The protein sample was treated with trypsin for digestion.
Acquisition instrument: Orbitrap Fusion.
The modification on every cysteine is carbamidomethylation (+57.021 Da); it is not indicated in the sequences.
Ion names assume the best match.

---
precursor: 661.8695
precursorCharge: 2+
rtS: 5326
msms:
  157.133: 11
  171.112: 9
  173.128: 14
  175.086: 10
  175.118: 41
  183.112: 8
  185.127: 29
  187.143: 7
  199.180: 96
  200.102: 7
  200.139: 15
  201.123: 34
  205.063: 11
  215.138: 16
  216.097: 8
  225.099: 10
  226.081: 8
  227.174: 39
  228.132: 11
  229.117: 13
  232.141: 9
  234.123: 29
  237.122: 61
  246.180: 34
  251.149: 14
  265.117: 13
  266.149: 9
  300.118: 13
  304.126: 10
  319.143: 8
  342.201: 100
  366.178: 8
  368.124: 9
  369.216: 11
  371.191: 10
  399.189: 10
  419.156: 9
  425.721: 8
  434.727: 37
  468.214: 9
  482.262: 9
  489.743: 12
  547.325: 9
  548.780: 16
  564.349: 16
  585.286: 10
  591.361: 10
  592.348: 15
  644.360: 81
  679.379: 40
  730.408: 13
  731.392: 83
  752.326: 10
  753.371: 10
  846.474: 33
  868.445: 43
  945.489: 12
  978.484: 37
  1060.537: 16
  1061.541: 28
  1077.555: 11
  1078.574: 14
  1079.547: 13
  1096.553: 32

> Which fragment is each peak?
b3 342.201, a2 199.180, y7 731.392, y6 644.360, y8 868.445, b6 679.379, b2 227.174, b9 978.484, y8++ 434.727, y2 246.180, internal-ID-CO 201.123, y10 1096.553, y10++ 548.780, a5 564.349, b5 592.348, internal-LH 251.149, internal-PSD 300.118, y10-NH3 1079.547, internal-ID 229.117, b9++ 489.743, b10 1077.555, internal-PSDV 399.189, internal-HS 225.099, y9-H2O++ 482.262, y8-H2O++ 425.721, internal-DLH 366.178

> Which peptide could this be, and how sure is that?
LIDLHSPSDVVK, 0.99

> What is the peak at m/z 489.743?
The ion b9++ accounts for m/z 489.743: the first 9 residues (LIDLHSPSD), charge 2+.

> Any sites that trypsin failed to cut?
Zero missed sites.

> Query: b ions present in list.
b2, b3, b5, b6, b9 and b10.